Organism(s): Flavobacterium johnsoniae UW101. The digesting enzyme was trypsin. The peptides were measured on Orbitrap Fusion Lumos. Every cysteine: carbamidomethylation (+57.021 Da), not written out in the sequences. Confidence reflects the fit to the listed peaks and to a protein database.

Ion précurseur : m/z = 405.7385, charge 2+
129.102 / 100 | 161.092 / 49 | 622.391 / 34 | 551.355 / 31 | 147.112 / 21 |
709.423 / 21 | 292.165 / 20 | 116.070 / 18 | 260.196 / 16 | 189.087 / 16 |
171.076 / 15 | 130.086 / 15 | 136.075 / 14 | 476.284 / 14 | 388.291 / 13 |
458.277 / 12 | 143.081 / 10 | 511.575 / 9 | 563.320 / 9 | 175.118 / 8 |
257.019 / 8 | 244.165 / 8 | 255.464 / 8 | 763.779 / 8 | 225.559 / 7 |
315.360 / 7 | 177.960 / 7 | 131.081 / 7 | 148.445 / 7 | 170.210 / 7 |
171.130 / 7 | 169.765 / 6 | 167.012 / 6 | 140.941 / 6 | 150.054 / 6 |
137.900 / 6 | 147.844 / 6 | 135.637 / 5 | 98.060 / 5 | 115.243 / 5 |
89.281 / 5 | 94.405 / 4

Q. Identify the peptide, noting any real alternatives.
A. TSAYKLK
Reliability: very high

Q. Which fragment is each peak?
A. 129.102 = y1-H2O | 161.092 = a2 | 622.391 = y5 | 551.355 = y4 | 147.112 = y1 | 709.423 = y6 | 292.165 = int(YK) | 260.196 = y2 | 189.087 = b2 | 171.076 = b2-H2O | 130.086 = y1-NH3 | 136.075 = imm. Y | 476.284 = int(AYKL) | 388.291 = y3